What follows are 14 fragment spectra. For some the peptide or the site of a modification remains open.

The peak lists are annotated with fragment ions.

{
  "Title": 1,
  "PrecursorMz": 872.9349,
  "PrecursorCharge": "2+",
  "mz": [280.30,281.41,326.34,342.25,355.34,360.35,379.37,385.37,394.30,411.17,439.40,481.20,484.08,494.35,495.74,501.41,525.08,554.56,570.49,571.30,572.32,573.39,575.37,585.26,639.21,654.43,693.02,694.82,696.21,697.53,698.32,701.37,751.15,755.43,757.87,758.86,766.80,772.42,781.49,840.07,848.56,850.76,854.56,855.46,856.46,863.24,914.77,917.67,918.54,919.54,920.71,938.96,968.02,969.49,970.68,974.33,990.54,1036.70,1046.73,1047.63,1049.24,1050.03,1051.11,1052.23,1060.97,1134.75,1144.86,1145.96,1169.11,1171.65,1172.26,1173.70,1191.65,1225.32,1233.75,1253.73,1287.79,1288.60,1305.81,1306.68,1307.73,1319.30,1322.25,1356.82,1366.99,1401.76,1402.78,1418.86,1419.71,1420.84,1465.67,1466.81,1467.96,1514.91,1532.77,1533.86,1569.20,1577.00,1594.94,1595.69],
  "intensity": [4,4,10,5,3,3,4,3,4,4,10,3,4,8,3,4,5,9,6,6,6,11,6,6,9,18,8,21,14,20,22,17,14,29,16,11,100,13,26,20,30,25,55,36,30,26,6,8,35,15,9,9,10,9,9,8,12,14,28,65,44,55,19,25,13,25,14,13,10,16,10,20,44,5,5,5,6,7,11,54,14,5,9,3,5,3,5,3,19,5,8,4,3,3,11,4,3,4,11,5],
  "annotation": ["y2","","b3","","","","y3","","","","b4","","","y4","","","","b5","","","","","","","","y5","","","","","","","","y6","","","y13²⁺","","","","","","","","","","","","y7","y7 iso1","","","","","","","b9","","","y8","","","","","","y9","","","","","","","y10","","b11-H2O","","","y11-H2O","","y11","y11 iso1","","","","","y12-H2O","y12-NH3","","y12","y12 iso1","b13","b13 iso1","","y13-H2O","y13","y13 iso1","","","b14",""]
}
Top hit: VILLDGSEYTC[+57.0215]DVEK[+4.0251] (confidence 99%)

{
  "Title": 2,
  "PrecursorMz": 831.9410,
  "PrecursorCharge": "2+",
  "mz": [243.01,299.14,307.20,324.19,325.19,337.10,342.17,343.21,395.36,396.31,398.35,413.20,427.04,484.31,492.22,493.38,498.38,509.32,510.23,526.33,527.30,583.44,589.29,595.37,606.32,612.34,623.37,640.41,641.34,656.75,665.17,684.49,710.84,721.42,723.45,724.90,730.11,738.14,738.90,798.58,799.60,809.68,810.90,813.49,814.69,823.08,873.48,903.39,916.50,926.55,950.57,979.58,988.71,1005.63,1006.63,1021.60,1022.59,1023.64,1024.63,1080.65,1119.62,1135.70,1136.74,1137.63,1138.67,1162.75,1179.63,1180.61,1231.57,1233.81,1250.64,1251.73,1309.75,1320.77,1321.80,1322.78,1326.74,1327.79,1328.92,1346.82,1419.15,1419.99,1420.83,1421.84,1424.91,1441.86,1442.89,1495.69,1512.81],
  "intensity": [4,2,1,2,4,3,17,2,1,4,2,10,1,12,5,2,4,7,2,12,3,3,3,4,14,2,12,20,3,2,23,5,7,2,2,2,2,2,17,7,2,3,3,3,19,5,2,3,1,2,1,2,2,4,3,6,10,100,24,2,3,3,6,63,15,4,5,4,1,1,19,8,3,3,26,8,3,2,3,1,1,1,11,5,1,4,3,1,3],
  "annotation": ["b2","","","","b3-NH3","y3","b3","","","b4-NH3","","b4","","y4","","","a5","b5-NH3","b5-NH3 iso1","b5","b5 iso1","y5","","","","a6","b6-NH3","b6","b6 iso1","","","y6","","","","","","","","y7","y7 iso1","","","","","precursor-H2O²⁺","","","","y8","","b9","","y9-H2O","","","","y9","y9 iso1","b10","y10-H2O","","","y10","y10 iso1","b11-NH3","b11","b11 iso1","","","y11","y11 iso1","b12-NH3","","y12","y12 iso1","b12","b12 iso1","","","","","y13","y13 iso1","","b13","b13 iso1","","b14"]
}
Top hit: NQVALNPQNTVFDAK[+4.0251] (confidence 99%)

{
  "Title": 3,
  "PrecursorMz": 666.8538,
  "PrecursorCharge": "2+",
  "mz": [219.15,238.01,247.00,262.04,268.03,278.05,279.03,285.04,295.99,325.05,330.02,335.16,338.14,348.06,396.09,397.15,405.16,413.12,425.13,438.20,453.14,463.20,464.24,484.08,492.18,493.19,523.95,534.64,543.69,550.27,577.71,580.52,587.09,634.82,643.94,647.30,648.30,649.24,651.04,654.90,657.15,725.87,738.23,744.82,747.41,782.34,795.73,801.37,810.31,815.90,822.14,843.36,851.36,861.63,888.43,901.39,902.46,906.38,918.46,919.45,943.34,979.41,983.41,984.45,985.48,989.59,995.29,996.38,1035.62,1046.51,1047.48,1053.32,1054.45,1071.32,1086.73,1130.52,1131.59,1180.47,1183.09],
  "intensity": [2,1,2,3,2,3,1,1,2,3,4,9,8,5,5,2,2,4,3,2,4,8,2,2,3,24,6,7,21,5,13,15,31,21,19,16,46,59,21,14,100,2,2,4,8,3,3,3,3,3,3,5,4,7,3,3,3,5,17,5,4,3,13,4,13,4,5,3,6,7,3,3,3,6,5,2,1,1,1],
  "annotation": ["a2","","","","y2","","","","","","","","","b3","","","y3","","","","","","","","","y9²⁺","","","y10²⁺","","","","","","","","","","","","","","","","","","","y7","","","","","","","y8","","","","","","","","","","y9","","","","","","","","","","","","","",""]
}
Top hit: FVTPSEPVAHSR[+6.0201] (confidence 65%)

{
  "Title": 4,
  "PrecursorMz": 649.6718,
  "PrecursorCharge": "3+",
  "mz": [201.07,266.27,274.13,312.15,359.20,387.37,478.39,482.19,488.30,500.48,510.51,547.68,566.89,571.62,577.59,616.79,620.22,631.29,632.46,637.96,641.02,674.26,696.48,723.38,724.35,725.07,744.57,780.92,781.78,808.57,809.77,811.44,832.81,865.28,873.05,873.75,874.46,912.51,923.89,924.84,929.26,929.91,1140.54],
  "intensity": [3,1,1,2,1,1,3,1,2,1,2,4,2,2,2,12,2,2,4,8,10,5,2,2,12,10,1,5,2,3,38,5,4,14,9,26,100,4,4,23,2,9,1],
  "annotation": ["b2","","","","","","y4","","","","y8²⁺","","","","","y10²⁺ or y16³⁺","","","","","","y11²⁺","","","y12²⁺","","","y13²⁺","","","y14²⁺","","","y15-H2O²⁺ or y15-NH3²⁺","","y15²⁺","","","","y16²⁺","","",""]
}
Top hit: VTEGLTDVILYHQPDDK[+4.0251] (confidence 99%)

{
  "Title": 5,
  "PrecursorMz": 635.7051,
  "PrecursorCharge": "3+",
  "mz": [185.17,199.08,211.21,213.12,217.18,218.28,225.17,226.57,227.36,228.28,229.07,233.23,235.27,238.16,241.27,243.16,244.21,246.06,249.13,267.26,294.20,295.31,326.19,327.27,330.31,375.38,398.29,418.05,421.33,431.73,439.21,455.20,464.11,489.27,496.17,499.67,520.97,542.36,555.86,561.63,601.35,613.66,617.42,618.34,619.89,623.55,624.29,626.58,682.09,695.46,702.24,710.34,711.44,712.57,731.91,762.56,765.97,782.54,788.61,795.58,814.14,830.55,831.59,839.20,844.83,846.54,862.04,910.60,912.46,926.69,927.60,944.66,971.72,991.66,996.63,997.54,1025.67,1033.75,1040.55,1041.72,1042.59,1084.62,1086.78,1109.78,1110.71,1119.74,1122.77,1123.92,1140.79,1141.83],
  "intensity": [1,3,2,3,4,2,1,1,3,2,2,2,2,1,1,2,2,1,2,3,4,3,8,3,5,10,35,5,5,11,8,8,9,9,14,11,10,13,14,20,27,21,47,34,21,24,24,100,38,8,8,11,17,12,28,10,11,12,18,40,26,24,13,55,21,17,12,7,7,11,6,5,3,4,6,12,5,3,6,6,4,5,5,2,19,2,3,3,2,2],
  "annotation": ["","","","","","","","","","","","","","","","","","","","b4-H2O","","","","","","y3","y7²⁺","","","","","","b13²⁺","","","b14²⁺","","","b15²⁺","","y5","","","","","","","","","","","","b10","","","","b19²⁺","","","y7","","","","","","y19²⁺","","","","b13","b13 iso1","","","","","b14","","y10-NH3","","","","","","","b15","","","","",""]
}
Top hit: AAAAAAAAAASGAAIPPLIPPR[+6.0201] (confidence 35%)

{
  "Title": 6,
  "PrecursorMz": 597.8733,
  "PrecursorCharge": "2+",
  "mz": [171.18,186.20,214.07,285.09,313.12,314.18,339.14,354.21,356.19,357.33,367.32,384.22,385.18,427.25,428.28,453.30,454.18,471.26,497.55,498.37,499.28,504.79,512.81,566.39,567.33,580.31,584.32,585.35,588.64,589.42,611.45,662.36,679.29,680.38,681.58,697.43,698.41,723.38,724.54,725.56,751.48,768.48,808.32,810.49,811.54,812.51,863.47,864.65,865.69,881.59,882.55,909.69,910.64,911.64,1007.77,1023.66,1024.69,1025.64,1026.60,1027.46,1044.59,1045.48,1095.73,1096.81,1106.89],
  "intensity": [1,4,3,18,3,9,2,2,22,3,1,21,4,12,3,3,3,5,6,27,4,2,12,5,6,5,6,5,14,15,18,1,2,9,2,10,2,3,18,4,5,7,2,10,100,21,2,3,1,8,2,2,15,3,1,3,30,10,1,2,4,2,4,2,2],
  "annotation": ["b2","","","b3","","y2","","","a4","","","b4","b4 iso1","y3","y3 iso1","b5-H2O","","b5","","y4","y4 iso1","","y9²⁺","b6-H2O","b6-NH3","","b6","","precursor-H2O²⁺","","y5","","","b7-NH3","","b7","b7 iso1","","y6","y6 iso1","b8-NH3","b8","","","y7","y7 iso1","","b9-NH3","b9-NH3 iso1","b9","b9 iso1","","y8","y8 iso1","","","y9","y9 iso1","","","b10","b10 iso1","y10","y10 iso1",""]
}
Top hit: VANVSLLALYK[+4.0251] (confidence 99%)

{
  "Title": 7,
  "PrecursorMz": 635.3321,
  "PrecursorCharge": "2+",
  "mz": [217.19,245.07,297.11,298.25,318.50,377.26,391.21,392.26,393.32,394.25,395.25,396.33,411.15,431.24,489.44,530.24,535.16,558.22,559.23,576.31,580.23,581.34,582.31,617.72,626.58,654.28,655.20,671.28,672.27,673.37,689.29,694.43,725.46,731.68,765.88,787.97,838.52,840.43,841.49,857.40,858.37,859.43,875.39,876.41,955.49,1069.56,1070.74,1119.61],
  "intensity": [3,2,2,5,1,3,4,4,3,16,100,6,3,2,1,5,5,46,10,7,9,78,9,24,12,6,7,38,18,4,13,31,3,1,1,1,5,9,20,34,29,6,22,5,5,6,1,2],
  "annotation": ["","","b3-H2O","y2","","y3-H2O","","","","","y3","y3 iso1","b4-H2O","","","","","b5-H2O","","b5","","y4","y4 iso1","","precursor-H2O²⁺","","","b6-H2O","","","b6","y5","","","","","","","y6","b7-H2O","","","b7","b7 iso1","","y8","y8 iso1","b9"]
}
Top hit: EANNFLWPFK[+4.0251] (confidence 99%)

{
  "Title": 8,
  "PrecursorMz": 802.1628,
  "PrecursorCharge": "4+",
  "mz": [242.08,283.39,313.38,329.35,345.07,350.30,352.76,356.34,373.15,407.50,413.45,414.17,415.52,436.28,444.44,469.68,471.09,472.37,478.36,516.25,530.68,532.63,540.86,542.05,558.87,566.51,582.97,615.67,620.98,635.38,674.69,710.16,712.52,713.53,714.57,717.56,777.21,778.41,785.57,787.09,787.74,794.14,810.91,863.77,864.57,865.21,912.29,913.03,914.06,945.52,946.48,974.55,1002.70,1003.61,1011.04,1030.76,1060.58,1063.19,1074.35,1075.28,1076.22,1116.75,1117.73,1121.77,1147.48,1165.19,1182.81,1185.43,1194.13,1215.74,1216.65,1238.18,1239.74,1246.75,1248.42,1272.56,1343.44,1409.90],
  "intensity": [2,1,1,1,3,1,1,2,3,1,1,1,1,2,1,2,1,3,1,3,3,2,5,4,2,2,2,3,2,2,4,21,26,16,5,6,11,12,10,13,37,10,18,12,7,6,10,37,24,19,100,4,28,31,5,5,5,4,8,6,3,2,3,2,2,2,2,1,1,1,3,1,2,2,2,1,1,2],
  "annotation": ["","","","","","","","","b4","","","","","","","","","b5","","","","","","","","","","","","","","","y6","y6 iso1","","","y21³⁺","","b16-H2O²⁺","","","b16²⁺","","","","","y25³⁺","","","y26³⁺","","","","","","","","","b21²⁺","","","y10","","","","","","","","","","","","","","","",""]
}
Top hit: TTGIVM[+15.9949]DSGDGVTHTVPIYEGYALPHAILR[+6.0201] (confidence 90%)

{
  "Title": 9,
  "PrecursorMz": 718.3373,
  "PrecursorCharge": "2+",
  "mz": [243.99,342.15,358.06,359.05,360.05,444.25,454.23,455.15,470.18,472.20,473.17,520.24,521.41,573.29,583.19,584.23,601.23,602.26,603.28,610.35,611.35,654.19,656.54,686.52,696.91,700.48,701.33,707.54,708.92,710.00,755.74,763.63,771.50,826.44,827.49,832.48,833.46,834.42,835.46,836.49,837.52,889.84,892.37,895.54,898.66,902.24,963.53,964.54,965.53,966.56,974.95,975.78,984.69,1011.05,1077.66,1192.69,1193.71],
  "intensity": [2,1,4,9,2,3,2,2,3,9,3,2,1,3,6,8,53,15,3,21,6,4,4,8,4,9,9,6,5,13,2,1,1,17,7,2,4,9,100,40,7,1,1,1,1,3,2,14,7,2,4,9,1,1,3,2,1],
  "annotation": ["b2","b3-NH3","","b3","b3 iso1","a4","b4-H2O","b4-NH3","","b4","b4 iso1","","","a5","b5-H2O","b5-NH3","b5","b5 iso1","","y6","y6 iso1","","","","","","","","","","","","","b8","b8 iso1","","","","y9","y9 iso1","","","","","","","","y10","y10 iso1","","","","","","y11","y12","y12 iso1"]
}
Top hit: DQDLEPGAPSM[+15.9949]GAK[+4.0251] (confidence 90%)

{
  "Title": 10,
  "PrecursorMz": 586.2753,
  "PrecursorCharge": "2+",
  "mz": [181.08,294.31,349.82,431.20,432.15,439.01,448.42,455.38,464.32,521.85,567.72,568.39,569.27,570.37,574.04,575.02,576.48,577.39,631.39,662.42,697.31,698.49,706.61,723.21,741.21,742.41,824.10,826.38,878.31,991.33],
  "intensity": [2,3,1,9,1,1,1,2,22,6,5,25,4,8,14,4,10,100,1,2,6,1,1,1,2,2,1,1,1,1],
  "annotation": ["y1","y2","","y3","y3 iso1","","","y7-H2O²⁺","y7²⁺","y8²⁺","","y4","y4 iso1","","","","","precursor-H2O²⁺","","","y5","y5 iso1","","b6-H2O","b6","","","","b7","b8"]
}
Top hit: EDTEEHHLR[+6.0201] (confidence 99%)

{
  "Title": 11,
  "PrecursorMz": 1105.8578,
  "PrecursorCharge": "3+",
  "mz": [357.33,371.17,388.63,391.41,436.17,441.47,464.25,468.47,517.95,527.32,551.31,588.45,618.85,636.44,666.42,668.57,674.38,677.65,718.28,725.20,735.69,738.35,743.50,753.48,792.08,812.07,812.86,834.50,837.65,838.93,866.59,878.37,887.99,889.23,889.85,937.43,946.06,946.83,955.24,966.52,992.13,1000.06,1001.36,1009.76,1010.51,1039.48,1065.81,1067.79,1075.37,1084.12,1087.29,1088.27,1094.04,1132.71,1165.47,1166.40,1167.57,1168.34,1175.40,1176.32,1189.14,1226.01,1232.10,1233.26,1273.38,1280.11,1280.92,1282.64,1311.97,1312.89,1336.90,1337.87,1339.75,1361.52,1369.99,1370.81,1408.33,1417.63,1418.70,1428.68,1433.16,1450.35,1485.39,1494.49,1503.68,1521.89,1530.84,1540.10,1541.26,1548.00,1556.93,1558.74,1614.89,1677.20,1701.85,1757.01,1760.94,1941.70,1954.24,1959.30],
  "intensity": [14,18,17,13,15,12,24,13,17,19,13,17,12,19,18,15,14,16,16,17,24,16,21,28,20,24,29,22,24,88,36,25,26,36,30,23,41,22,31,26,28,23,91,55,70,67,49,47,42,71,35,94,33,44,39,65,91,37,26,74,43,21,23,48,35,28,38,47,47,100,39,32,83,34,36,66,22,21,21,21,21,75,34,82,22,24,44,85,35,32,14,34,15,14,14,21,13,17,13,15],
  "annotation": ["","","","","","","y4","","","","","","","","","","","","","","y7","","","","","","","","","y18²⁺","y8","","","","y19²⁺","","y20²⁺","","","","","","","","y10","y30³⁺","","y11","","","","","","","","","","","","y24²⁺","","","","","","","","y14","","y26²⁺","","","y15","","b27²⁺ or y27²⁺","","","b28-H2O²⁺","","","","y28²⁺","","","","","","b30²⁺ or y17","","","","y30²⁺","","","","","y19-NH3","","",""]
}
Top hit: EAESC[+57.0215]DC[+57.0215]LQGFQLTHSLGGGTGSGMGTLLISK[+4.0251] (confidence 65%); else EAESC[+57.0215]DC[+57.0215]LQGFQLTHSLGGGTGSGMGTLLLSK[+4.0251] (confidence 30%)

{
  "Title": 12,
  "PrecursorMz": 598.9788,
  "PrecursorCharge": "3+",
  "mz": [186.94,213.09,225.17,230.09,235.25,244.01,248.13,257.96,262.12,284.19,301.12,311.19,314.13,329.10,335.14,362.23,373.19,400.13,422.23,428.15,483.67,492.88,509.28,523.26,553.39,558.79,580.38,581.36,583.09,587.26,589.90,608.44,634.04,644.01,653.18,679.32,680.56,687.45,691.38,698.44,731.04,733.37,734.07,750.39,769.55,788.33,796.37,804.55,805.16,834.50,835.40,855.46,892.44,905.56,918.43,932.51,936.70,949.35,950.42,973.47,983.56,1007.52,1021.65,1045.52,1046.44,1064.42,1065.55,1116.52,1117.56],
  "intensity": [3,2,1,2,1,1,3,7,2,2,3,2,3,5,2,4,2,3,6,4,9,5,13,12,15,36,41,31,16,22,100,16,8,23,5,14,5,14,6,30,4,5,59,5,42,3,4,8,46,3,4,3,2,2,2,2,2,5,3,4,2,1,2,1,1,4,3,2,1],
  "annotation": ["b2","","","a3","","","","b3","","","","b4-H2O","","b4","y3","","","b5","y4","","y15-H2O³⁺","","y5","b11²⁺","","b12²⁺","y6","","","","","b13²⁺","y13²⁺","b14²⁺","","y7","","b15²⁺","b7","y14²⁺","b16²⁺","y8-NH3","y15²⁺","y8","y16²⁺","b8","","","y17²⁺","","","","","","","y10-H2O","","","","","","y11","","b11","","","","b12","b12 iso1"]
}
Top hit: GEAAAER[+6.0201]PGEAAVASSPSK[+4.0251] (confidence 99%)

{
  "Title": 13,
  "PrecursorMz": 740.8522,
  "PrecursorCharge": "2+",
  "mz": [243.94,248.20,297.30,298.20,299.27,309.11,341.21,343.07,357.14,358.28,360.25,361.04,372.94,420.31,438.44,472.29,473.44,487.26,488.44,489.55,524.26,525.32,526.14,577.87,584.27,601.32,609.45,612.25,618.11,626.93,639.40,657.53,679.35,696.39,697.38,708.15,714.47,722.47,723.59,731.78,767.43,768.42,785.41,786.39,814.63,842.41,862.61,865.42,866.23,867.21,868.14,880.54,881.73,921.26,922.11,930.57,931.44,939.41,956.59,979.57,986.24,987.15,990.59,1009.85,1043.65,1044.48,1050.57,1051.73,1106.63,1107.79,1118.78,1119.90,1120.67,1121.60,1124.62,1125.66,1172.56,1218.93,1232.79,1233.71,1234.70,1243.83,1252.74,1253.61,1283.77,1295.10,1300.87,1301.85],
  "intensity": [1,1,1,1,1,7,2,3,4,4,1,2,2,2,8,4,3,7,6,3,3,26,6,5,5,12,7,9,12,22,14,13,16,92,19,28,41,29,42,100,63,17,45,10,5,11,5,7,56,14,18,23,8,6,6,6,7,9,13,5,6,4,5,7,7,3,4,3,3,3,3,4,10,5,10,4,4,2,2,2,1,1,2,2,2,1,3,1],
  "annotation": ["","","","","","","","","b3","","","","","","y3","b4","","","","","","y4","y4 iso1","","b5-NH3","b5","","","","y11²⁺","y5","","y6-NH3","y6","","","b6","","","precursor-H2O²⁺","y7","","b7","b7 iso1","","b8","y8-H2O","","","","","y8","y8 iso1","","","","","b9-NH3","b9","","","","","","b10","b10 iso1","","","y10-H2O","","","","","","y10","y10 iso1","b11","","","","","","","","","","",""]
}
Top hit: DLQDELAGNSEQR[+6.0201] (confidence 99%)

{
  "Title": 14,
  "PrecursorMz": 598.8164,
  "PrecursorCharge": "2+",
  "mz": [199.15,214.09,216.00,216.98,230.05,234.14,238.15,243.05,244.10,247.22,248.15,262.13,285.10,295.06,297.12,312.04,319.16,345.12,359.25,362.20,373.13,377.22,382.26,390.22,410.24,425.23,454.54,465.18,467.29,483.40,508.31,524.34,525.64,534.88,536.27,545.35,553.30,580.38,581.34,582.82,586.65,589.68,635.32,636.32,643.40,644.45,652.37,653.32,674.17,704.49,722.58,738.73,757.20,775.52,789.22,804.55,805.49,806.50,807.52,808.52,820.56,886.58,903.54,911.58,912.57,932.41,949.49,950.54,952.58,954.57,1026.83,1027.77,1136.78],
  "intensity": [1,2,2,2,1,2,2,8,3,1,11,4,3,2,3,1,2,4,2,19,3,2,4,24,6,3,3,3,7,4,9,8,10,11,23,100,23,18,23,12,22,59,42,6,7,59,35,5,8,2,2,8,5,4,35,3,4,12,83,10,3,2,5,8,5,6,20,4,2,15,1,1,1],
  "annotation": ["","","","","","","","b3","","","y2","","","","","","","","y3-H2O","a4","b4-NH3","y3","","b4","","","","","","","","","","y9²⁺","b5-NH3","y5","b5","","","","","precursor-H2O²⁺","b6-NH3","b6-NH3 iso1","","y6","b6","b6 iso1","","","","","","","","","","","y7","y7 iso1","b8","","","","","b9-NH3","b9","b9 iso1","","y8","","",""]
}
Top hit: AGNFYVPAEPK[+4.0251] (confidence 99%)

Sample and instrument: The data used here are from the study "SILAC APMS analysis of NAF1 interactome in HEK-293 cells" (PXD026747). The material is from Homo sapiens. Affinity purification of GFP-tagged H/ACA RNP proteins (NAF1, NHP2, GAR1) from inducible HEK293 cells with SILAC labelling against control cells without the tagged protein. The aim is to map the interactome and the assembly intermediates of box H/ACA RNPs. Digestion: trypsin. The instrument in this experiment was LTQ Orbitrap Elite. Fragment masses are of low resolution, good to about 0.5 m/z.